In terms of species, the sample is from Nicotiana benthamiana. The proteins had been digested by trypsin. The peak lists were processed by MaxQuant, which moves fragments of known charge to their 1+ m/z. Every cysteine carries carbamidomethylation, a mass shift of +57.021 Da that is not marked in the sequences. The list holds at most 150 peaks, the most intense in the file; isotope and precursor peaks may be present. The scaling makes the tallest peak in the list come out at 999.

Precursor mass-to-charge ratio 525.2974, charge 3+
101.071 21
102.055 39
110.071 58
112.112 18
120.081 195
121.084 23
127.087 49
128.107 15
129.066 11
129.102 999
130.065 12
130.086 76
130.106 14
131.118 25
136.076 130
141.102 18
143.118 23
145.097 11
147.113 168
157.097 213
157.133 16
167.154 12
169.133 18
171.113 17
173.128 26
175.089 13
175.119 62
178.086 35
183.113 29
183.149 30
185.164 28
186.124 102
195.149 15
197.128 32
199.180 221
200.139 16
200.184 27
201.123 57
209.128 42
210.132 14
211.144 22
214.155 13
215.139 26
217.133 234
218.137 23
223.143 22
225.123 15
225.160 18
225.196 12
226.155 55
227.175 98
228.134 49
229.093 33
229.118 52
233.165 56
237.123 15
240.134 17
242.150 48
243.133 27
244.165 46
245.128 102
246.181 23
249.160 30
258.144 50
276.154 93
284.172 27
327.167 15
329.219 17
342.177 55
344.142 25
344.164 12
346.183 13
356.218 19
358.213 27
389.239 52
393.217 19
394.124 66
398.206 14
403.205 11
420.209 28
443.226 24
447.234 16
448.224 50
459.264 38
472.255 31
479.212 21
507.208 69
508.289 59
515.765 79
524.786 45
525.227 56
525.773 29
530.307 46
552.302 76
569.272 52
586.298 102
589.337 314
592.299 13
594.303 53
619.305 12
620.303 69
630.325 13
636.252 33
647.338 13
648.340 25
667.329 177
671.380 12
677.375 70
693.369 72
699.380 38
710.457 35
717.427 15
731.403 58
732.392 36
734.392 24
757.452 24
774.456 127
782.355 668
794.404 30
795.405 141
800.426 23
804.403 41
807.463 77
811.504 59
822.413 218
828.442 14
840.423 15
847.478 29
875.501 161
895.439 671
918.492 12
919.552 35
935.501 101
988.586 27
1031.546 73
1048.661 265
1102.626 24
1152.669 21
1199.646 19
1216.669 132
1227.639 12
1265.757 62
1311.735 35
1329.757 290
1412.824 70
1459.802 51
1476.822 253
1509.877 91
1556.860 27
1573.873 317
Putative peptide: PFLNNLTGKPVM(ox)VK
Certainty: very likely, 95%
Alternatives: PFLNNLTGKP(ox)VMVK (long shot, 5%)
The fragments leave the site open.
Modified residues: oxidation on M12; Formula: C72H120N18O19S; Precursor mass error: +0.4 ppm; Explained intensity: 40%; Bonds covered: 12 of 13; Precursor neutral mass: 1572.870 Da; Residues the ladder does not order: P10-V11
Fragment assignments (top candidate):
120.081,Imm-F
121.084,Imm-F+i
129.102,y1-H2O
130.086,y1-NH3
130.106,y1-H2O+i
147.113,y1
217.133,a2
218.137,a2+i
245.128,b2
246.181,y2
329.219,y3-CH4SO
342.177,internal-LNN
344.164,internal-PVM(ox)
358.213,b3
393.217,y3
443.226,internal-NNLT
472.255,b4
569.272,b5-NH3
586.298,b5
589.337,y5
699.380,b6
710.457,y7-CH4SO
717.427,y6
774.456,y7
800.426,b7
811.504,y8-CH4SO
840.423,b8-NH3
875.501,y8
988.586,y9
1102.626,y10
1152.669,y11-CH4SO
1199.646,y11-NH3
1216.669,y11
1265.757,y12-CH4SO
1311.735,y12-H2O
1329.757,y12
1412.824,y13-CH4SO
1459.802,y13-NH3
1476.822,y13
1573.873,parent